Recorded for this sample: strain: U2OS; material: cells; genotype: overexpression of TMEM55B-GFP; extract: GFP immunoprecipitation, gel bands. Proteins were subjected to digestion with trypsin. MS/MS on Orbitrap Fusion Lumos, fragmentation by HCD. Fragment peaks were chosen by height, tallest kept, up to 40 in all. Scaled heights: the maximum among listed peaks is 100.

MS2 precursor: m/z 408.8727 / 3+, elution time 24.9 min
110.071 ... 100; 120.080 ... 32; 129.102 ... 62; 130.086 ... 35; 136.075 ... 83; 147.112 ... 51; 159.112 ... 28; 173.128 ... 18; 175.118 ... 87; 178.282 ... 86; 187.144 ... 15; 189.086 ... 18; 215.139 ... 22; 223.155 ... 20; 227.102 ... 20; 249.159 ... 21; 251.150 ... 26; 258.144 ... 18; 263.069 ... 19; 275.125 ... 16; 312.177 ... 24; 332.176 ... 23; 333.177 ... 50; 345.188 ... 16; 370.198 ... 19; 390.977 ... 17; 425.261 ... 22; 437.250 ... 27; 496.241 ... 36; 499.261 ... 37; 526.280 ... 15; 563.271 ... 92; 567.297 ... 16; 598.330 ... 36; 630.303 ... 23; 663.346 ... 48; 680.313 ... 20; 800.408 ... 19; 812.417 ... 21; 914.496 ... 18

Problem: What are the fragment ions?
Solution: 129.10 [y1-H2O]; 130.09 [y1-NH3]; 136.08 [imm. Y]; 147.11 [y1]; 258.14 [y2-H2O]; 333.18 [y3]; 496.24 [y4]; 499.26 [int. NRLD]; 563.27 [y9 2+]; 598.33 [b5]

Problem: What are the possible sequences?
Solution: VNRLDMYGEK
How sure: very strong
Not ruled out: nothing close

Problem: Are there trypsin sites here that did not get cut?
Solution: It contains 1, located after R3.

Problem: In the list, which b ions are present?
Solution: b5.

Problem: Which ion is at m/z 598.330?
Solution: m/z 598.330 = b5; the first 5 residues (VNRLD), charge 1+.